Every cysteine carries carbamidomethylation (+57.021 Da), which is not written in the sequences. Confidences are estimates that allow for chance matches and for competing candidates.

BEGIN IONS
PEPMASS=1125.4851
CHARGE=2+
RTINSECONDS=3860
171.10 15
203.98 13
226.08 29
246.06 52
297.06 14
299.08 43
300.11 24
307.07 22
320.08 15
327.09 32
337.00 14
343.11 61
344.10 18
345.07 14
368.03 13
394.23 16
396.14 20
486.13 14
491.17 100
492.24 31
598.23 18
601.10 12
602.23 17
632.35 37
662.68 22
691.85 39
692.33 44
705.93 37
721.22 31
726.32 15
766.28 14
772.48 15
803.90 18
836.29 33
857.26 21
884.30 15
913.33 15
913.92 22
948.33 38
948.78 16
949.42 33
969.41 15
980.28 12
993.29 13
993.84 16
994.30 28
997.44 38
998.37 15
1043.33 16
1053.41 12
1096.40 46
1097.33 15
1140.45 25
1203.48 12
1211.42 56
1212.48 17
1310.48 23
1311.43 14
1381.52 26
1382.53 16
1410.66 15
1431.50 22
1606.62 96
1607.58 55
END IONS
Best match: YYSTEPQAVDFLDCAEDAR - very high, 99%
Modified residues: only the fixed ones; Chemical formula: C97H140N24O36S; Calculated monoisotopic mass: 2248.9583 Da; Mass error: -1.2 ppm; Intensity explained: 39%; Bonds covered: 9 of 18; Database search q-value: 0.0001
Explained peaks: 246.06: y2 | 299.08: a2 | 327.09: b2 | 343.11: y3-H2O | 396.14: b3-H2O | 721.22: y6 | 803.90: y14(2+) | 836.29: y7 | 1096.40: y9 | 1097.33: y9 13C | 1211.42: y10 | 1212.48: y10 13C | 1310.48: y11 | 1311.43: y11 13C | 1381.52: y12 | 1382.53: y12 13C | 1606.62: y14 | 1607.58: y14 13C

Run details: The proteins had been digested by trypsin. Peptide fragmentation: HCD. MS2 resolution: low (0.5 m/z tolerance).